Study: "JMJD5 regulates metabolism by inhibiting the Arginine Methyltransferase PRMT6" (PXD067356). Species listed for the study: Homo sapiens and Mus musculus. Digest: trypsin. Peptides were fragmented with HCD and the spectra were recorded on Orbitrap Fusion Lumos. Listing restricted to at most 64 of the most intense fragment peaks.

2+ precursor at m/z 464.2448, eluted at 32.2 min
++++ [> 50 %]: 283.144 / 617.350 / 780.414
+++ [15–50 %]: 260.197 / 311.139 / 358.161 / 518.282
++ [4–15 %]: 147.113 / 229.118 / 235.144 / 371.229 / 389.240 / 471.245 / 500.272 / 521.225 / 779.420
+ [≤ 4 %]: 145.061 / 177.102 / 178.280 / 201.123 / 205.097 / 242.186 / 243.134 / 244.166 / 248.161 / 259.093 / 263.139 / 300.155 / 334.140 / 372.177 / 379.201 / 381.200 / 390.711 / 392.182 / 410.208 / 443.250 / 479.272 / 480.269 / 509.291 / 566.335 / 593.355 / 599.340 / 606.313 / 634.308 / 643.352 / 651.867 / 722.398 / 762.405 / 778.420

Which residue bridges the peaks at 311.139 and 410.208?
Spacing 99.069 -> valine (V), residue mass 99.068.

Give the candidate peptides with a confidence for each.
FYVEELK
How sure: 0.99
Alternatives: none in contention

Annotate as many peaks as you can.
147.113 is y1 | 260.197 is y2 | 389.240 is y3 | 518.282 is y4 | 617.350 is y5 | 780.414 is y6 | 390.711 is y6++ | 311.139 is b2 | 410.208 is b3 | 242.186 is y2-H2O | 371.229 is y3-H2O | 500.272 is y4-H2O | 599.340 is y5-H2O | 762.405 is y6-H2O | 283.144 is a2 | 201.123 is internal VE-CO | 229.118 is internal VE | 235.144 is internal YV-CO | 243.134 is internal EL | 259.093 is internal EE | 263.139 is internal YV | 358.161 is internal VEE | 372.177 is internal EEL | 392.182 is internal YVE | 471.245 is internal VEEL | 521.225 is internal YVEE

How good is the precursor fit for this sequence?
Taking 464.2447 as the calculated m/z, the error equals +0.1 ppm.